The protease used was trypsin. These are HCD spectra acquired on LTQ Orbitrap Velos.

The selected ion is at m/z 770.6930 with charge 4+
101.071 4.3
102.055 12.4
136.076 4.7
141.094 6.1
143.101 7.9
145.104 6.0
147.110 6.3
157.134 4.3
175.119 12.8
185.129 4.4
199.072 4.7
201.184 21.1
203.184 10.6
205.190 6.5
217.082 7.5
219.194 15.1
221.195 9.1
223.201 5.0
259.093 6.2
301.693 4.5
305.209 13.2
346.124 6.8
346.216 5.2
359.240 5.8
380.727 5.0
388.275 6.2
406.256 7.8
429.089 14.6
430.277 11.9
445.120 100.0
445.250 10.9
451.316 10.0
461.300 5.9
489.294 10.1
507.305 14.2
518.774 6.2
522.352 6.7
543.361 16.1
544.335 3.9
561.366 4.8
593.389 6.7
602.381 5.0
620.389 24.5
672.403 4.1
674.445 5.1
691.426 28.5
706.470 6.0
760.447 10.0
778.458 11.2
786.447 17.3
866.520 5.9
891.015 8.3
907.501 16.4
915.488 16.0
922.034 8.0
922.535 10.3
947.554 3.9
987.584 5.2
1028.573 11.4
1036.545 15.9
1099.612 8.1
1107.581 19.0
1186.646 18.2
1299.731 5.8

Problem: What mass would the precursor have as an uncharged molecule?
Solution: The expression (m/z − 1.00728) × 4 evaluates to 3078.743 Da.

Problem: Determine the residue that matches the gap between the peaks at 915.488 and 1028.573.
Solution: The difference is 113.085, which corresponds to leucine or isoleucine (L/I), residue mass 113.084.

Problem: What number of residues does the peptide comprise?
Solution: A total of 23 residues.

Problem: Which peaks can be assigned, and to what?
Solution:
m/z 175.119: y1 +R
m/z 359.240: y3 +AL
m/z 430.277: y4 +A
m/z 543.361: y5 +L
m/z 672.403: y6 +E
m/z 786.447: y7 +N
m/z 915.488: y8 +E
m/z 1028.573: y9 +L
m/z 1099.612: y10 +A
m/z 1186.646: y11 +S
m/z 1299.731: y12 +I
m/z 866.520: y13++ +K(itraq8)
m/z 406.256: b1 +(itraq8)-T
m/z 507.305: b2 +T
m/z 620.389: b3 +L
m/z 691.426: b4 +A
m/z 778.458: b5 +S
m/z 907.501: b6 +E
m/z 1036.545: b7 +E
m/z 1107.581: b8 +A
m/z 891.015: b11++ +LQK(itraq8)
m/z 947.554: b12++ +I
m/z 922.034: y14-NH3++
m/z 489.294: b2-H2O
m/z 602.381: b3-H2O
m/z 760.447: b5-H2O
m/z 157.134: int LA-CO
m/z 185.129: int LA
m/z 199.072: int SE-H2O
m/z 217.082: int SE
m/z 259.093: int EE
m/z 346.124: int SEE
m/z 561.366: int QK(itraq8)
m/z 674.445: int LQK(itraq8)
m/z 101.071: imm. Q
m/z 102.055: imm. E
m/z 305.209: intact tag
m/z 922.535: y14-NH3++ iso1

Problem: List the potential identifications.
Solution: (itraq8)-TTLASEEALQK(itraq8)ISALENELAALR
Confidence: 0.99
Other contenders: none close